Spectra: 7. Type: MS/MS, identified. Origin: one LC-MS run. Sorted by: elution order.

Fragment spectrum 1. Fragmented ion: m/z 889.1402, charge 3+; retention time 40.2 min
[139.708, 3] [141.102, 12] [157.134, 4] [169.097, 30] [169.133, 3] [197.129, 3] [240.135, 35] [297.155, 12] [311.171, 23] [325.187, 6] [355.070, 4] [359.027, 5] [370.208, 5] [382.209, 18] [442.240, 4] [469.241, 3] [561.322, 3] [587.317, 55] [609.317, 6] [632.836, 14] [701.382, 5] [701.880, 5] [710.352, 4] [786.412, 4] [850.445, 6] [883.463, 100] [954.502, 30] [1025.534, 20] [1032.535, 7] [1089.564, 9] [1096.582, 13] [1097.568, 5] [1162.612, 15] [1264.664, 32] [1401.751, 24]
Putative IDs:
1) LAQGPGGEKPVQPAAPAAAAPAQPAQGSK [very likely]
Taxon: Solanum lycopersicum
Annotation: 587.317 y6; 786.412 y8; 883.463 y9; 442.240 y9++; 954.502 y10; 1025.534 y11; 1096.582 y12; 1264.664 y14; 632.836 y14++; 370.208 b4; 710.352 b8; 1162.612 b12; 1401.751 b15; 701.382 b15++; 469.241 y10-NH3++; 157.134 a2; 141.102 PA-CO internal; 169.097 PA internal; 169.133 PV-CO internal; 197.129 PV internal; 240.135 PAA internal; 297.155 QPA internal; 311.171 AAPA internal; 325.187 PVQ internal; 382.209 PAAAA internal; 701.880 b15++ iso1

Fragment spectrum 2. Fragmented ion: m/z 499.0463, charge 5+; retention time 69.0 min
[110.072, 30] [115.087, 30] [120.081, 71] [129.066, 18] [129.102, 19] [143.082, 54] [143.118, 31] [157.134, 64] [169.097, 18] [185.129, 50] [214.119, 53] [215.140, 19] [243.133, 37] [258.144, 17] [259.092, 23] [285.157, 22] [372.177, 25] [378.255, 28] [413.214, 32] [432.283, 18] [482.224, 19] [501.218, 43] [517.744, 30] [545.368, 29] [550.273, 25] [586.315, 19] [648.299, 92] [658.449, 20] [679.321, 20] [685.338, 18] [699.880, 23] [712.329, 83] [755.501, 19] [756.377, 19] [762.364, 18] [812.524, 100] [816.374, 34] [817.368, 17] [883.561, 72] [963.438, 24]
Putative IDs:
1) IEEEIAAAAAVGAGGFAFHEHHEK [near certain]
Taxon: Solanum lycopersicum
Annotation: 413.214 y3; 550.273 y4; 679.321 y5; 816.374 y6; 963.438 y7; 482.224 y7++; 517.744 y8++; 648.299 y11++; 712.329 y13++; 243.133 b2; 372.177 b3; 501.218 b4; 685.338 b6; 756.377 b7; 129.102 y1-H2O; 258.144 y2-H2O; 215.140 a2; 115.087 AA-CO internal; 129.066 GA internal; 143.082 AA internal; 157.134 IA-CO internal; 185.129 IA internal; 214.119 AAA internal; 259.092 EE internal; 285.157 AAAA internal; 110.072 H immonium; 120.081 F immonium

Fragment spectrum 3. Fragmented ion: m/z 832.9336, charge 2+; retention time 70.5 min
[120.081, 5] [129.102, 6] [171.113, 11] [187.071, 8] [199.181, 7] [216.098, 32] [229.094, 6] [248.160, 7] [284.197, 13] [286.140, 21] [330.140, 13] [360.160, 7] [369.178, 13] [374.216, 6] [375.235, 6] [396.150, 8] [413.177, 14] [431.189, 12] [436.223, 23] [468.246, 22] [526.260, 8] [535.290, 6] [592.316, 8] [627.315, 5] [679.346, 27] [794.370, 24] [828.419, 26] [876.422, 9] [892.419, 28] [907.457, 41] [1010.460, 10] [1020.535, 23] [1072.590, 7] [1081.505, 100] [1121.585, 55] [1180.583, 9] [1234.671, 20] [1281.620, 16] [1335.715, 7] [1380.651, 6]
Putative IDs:
1) TNNTLTIIDSGVGMTK [near certain]
Taxon: Solanum lycopersicum
Annotation: 248.160 y2; 436.223 y4; 535.290 y5; 592.316 y6; 679.346 y7; 794.370 y8; 907.457 y9; 1020.535 y10; 1121.585 y11; 1234.671 y12; 1335.715 y13; 216.098 b2; 330.140 b3; 431.189 b4; 129.102 y1-H2O; 413.177 b4-H2O; 526.260 b5-H2O; 627.315 b6-H2O; 229.094 NN internal
Another precursor seems to contribute: DAVVTVPAYFNDAQR (2+), giving 187.071 b2; 286.140 b3; 374.216 y3; 1081.505 y9; 1281.620 y11

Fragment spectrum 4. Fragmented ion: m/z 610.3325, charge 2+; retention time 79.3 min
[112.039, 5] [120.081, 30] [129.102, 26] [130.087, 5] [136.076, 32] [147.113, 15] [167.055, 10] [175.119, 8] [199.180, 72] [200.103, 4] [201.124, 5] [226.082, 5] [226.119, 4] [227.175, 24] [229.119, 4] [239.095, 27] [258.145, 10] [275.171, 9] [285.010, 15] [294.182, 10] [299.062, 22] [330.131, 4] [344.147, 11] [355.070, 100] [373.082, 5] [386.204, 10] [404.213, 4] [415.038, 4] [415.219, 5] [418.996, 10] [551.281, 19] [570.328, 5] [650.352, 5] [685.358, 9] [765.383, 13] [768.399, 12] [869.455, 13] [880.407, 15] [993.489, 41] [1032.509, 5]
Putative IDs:
1) LILDDVFEQK [near certain]
Taxon: Solanum lycopersicum
Annotation: 147.113 y1; 275.171 y2; 404.213 y3; 551.281 y4; 650.352 y5; 765.383 y6; 880.407 y7; 993.489 y8; 227.175 b2; 129.102 y1-H2O; 130.087 y1-NH3; 258.145 y2-NH3; 386.204 y3-H2O; 199.180 a2; 201.124 LD-CO internal; 229.119 LD internal; 330.131 DDV internal; 344.147 LDD internal; 120.081 F immonium

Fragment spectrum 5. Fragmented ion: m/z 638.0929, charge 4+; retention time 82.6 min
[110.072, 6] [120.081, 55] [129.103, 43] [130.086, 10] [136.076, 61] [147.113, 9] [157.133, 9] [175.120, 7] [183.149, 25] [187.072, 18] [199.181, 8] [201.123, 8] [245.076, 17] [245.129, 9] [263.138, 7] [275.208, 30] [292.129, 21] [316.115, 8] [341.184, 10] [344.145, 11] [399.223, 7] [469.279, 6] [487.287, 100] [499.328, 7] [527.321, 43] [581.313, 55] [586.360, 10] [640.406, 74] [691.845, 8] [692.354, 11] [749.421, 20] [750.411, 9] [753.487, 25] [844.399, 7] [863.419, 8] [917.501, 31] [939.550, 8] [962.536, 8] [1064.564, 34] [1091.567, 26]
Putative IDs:
1) KEGLVLLADEVYQENVYVPDKK [near certain]
Taxon: Solanum lycopersicum
Annotation: 147.113 y1; 275.208 y2; 487.287 y4; 586.360 y5; 749.421 y6; 962.536 y8; 1091.567 y9; 691.845 y11++; 863.419 y14++; 527.321 b5; 640.406 b6; 753.487 b7; 939.550 b9; 129.103 y1-H2O; 130.086 y1-NH3; 469.279 y4-H2O; 499.328 a5; 187.072 EG internal; 245.076 DE internal; 263.138 VY internal; 292.129 YQ internal; 316.115 ADE internal; 341.184 PDK internal; 344.145 DEV internal; 399.223 EGLV internal; 136.076 Y immonium

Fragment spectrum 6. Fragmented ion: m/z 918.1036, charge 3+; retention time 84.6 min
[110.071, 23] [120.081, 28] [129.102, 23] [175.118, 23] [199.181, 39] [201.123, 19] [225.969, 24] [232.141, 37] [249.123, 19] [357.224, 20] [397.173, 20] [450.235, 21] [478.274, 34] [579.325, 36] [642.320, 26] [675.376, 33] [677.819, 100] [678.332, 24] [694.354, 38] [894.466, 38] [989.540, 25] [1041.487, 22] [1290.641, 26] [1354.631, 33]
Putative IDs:
1) ELDGVQVELQATDPSEM[Oxidation]SLDTFVGR [very likely]
Taxon: Solanum lycopersicum
Annotation: 175.118 y1; 232.141 y2; 478.274 y4; 579.325 y5; 694.354 y6; 894.466 y8; 1354.631 y12; 677.819 y12++; 1290.641 y12-CH4SO; 397.173 b4-H2O; 201.123 SL internal; 249.123 TF internal; 120.081 F immonium

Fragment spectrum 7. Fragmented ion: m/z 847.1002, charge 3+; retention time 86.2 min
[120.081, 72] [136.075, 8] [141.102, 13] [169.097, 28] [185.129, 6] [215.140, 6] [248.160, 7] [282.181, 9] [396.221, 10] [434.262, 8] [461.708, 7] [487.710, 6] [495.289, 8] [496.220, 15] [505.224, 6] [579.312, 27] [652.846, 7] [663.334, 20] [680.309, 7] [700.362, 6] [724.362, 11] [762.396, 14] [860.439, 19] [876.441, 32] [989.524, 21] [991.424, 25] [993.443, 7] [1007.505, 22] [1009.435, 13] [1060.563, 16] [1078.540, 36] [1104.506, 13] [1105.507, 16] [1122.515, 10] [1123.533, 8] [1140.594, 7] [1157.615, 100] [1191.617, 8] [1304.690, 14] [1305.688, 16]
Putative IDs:
1) LYQM[Oxidation]QANGSLLFPAINVNDSVTK [near certain]
Taxon: Solanum lycopersicum
Annotation: 248.160 y2; 434.262 y4; 663.334 y6; 762.396 y7; 876.441 y8; 989.524 y9; 1060.563 y10; 1157.615 y11; 579.312 y11++; 1304.690 y12; 652.846 y12++; 680.309 b5; 1009.435 b9; 1122.515 b10; 1140.594 y11-NH3; 991.424 b9-H2O; 1104.506 b10-H2O; 1105.507 b10-NH3; 141.102 PA-CO internal; 169.097 PA internal; 185.129 AI internal; 282.181 PAI internal; 396.221 PAIN internal; 495.289 PAINV internal; 120.081 F immonium; 136.075 Y immonium; 1305.688 y12 iso1

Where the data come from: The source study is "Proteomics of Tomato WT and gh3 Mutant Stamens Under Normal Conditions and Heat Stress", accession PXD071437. Sample: Solanum lycopersicum. Enzyme: trypsin. Acquired on Q Exactive.